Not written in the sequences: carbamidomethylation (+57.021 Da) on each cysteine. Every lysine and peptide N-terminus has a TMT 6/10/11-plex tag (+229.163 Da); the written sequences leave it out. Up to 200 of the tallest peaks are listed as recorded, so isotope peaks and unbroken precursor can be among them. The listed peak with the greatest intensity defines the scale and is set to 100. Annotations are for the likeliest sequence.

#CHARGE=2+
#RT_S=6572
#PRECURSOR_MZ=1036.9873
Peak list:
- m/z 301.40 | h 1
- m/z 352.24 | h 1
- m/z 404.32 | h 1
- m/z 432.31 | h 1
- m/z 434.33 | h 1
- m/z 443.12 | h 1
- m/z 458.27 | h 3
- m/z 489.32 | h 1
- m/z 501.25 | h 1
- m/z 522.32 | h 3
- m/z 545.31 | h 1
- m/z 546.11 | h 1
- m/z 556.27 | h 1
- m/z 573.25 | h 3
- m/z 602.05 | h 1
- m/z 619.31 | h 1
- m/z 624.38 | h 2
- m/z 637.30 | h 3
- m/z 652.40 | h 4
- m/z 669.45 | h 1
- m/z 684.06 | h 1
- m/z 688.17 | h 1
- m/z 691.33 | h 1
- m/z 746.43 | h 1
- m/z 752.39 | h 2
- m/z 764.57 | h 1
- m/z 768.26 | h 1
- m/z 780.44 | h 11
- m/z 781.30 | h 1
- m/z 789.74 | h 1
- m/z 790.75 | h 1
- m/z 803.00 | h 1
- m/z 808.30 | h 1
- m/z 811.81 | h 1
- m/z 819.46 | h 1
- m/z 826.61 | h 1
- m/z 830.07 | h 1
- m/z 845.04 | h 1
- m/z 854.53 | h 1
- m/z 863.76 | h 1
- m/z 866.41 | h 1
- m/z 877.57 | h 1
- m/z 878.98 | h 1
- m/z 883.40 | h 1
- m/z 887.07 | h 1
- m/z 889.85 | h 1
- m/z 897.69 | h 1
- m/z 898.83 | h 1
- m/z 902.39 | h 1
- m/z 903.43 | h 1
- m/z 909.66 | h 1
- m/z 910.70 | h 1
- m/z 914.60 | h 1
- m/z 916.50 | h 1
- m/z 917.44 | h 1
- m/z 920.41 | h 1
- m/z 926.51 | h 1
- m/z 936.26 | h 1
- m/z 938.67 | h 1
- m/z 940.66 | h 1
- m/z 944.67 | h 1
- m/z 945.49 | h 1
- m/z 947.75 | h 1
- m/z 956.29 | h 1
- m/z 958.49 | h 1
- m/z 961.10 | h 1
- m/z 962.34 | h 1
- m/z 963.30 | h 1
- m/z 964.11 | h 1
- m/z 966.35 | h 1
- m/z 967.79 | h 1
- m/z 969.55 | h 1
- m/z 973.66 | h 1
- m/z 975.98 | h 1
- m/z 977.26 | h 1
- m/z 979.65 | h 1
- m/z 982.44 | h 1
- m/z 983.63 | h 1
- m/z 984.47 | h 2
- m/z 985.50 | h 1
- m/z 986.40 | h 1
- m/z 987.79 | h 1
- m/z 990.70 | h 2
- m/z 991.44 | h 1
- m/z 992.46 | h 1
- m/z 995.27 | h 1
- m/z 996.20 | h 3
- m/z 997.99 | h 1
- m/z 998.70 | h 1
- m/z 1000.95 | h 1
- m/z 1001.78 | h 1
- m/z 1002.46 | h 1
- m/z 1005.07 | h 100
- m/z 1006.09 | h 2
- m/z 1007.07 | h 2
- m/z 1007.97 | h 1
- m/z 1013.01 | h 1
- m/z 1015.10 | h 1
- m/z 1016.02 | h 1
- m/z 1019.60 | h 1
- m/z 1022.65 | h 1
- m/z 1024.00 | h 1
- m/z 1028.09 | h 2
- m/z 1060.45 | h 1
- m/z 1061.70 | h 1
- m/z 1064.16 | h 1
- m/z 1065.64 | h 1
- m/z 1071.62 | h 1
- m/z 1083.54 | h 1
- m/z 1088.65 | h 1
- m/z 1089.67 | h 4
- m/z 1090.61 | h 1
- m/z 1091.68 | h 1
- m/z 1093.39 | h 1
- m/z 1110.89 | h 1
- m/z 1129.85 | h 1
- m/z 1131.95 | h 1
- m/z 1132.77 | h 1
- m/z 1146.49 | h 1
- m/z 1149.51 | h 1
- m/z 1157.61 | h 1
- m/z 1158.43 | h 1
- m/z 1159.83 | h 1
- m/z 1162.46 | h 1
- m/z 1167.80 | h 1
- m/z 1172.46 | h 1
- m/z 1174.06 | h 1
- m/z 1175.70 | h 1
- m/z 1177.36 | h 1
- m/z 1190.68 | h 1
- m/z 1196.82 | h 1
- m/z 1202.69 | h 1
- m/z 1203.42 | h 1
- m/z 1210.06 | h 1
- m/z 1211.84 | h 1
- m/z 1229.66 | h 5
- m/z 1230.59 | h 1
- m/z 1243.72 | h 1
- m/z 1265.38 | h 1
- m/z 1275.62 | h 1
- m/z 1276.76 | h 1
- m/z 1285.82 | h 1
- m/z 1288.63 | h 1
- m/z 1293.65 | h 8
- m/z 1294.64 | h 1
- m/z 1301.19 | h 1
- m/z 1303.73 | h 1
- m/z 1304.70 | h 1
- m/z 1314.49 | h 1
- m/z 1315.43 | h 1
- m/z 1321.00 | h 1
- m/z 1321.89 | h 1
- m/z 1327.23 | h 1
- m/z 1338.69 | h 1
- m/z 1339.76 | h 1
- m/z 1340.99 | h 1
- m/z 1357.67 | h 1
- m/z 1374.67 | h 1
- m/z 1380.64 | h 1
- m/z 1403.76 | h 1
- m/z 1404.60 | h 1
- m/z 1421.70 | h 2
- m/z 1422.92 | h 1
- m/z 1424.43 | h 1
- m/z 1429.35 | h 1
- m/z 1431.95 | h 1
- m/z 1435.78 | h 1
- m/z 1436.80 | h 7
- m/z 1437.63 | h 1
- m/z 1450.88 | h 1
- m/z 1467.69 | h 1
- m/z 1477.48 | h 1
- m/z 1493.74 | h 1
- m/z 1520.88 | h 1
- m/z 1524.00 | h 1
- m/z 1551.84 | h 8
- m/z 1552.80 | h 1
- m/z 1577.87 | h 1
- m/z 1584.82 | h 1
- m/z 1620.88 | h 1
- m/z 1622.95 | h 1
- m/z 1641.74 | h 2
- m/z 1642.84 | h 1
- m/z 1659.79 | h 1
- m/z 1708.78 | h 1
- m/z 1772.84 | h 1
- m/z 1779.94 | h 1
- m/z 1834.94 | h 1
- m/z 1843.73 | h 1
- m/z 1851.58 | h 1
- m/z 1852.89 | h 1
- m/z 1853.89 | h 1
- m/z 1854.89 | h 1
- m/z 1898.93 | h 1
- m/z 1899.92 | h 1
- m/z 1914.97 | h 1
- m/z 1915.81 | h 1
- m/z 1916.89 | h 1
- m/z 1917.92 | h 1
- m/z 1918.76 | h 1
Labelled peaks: 522.32 (y(4)), 637.30 (y(5) +D), 752.39 (y(6) +D), 984.47 (y(8) +TM), 1293.65 (y(11) +PLV), 652.40 (b(4)), 780.44 (b(5) +Q), 990.70 (b(7) +PL), 1089.67 (b(8) +V), 1436.80 (b(11) +TMD), 1551.84 (b(12) +D), 781.30 (b(5) 13C), 985.50 (y(8) 13C), 1090.61 (b(8) 13C), 1294.64 (y(11) 13C), 1437.63 (b(11) 13C), 1552.80 (b(12) 13C)
Assignment: AMGYQPLVTMDDAM[Oxidation]ER
Probability correct: 99%
Other candidates: none found
PTMs: oxidation on M14
Precursor mass error: +1.0 ppm
Protein match: Sterol-4-alpha-carboxylate 3-dehydrogenase, decarboxylating (NSDHL, Q15738)
Protein's organism: Homo sapiens
Observed mass: 2071.960 Da
Residues whose order the peaks leave open: A1-Y4, P6-L7, T9-M10, A13-R16

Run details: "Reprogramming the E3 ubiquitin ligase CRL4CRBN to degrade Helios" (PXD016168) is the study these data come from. The specimen is from Homo sapiens. Sample conditions: run type: fraction series; strain: Jurkat; material: cells; health: T-cell acute lymphoblastic leukemia cell line; time: 4 hours; tmt channels: vehicle (DMSO) x3, ALV1 1 µM, ALV2 1 µM; fraction: 16. The peptides result from digestion with trypsin. MS/MS on Orbitrap Fusion Lumos, fragmentation by CID. MS2 resolution: low (0.5 m/z tolerance).